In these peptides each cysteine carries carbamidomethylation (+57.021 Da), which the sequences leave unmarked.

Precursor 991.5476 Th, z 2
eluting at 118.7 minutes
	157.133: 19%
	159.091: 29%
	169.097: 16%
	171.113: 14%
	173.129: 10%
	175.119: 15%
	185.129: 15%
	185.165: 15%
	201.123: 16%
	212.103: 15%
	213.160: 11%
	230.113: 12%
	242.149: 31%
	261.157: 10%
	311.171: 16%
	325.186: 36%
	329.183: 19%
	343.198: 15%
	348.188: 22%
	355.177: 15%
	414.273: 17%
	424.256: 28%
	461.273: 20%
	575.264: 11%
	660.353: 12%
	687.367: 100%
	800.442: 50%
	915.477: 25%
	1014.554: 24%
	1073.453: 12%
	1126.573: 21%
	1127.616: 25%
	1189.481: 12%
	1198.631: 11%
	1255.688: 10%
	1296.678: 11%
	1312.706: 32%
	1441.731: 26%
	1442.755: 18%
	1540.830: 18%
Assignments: 687.367: y7 | 800.442: y8 | 325.186: b4-H2O | 1312.706: y14 | 242.149: b3 | 424.256: b5-H2O | 1441.731: y15 | 1127.616: y11 | 915.477: y9 | 1014.554: y10 | 348.188: y4 | 461.273: y5 | 157.133: int(AI-CO) | 329.183: int(GATV) | 1540.830: y16 | 201.123: int(TV) | 185.129: int(AI) | 343.198: b4 | 185.165: int(IV-CO) | 212.103: int(GAT-H2O) | 171.113: b2 | 230.113: int(GAT) | 213.160: int(IV) | 173.129: int(TV-CO) | 1255.688: y13
Putative peptide: LGATVVEGGAIVDLPELGGSK (confidence 99%)
Chemical formula: C87H148N22O30; Monoisotopic mass: 1981.0732 Da; Error: +3.8 ppm; Share of listed intensity explained: 73%; Bonds covered: 14 of 20; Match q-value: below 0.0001; Precursor neutral mass: 1981.081 Da

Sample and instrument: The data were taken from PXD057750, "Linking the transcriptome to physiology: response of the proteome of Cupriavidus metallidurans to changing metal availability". Sample origin: Cupriavidus metallidurans CH34. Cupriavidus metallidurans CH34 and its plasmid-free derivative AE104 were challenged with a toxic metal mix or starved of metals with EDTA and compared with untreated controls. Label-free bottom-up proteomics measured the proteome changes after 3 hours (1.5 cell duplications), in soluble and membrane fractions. The sample: medium: Tris-buffered mineral salt medium with sodium gluconate. The protein sample was treated with trypsin for digestion. Fragmentation by HCD; spectra measured on Orbitrap Exploris 480.